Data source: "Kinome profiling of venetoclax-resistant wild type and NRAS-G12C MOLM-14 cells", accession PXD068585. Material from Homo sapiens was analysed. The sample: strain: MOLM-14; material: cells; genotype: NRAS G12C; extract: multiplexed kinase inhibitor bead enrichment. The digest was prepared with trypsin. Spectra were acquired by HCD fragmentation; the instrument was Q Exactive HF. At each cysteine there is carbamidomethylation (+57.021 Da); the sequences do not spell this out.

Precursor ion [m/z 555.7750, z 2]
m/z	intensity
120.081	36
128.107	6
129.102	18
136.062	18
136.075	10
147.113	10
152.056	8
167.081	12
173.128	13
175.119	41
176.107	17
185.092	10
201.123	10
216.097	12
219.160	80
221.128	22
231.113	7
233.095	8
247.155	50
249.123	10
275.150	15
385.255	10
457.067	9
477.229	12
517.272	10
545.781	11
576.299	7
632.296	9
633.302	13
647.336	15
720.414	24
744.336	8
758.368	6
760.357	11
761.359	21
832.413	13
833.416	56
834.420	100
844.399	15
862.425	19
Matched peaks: 147.113: y1 +K, 477.229: y4 +DQS, 576.299: y5 +V, 647.336: y6 +A, 862.425: y8 +SQ, 249.123: b2 +FT, 129.102: y1-H2O, 758.368: y7-NH3, 231.113: b2-H2O, 221.128: a2, 120.081: immonium F
Peptide matches:
  FTSQAVDQSK (prob. 95%)
Molecular formula: C47H75N13O18; Calculated monoisotopic mass: 1109.5353 Da; Error: +0.1 ppm; Cleavages seen: 5 of 9; Precursor neutral mass: 1109.535 Da; Cleavage: one end was not made by the enzyme; Stretches of unproven order: F1-T2, S3-Q4, D7-S9